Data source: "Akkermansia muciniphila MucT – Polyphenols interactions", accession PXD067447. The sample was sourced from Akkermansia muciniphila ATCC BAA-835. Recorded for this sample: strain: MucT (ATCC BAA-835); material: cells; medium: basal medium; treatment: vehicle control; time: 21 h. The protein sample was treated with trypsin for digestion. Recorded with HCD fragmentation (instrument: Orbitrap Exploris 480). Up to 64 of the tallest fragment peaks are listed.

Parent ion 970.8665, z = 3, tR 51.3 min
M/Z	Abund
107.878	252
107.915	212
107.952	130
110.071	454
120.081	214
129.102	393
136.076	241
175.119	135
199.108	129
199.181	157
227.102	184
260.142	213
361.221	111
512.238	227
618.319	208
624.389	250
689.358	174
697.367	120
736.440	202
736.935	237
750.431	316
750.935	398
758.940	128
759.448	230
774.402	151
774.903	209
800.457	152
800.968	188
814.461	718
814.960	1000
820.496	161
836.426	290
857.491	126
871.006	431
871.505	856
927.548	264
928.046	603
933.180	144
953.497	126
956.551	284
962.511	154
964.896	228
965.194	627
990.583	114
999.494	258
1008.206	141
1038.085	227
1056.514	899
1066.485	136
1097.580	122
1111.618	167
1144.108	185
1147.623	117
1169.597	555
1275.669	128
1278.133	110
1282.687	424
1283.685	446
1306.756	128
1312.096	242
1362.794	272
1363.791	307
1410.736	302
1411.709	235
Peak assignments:
175.119	y1 +R
361.221	y3 +VS
618.319	y6 +GAE
689.358	y7 +A
836.426	y8 +F
999.494	y9 +Y
1056.514	y10 +G
1169.597	y11 +L
1282.687	y12 +L
1410.736	y13 +Q
774.402	y14(2+) +H
624.389	b6
820.496	b8 +PV
1362.794	b14
750.431	b15(2+) +H
814.461	b16(2+) +Q
871.006	b17(2+) +L
927.548	b18(2+) +L
697.367	y13-NH3(2+)
110.071	immonium H
120.081	immonium F
136.076	immonium Y
750.935	b15(2+)+i
774.903	y14(2+)+i
814.960	b16(2+)+i
871.505	b17(2+)+i
928.046	b18(2+)+i
1283.685	y12+i
1363.791	b14+i
Possible peptides:
1. RLPASVPVLGVCLGHQLLGYFAGAEVSR at M+1 [unlikely]
2. RLPASVPVLGVCLGHQ(deam)LLGYFAGAEVSR [unlikely]
Precursor neutral mass: 2909.578 Da (M+1 peak)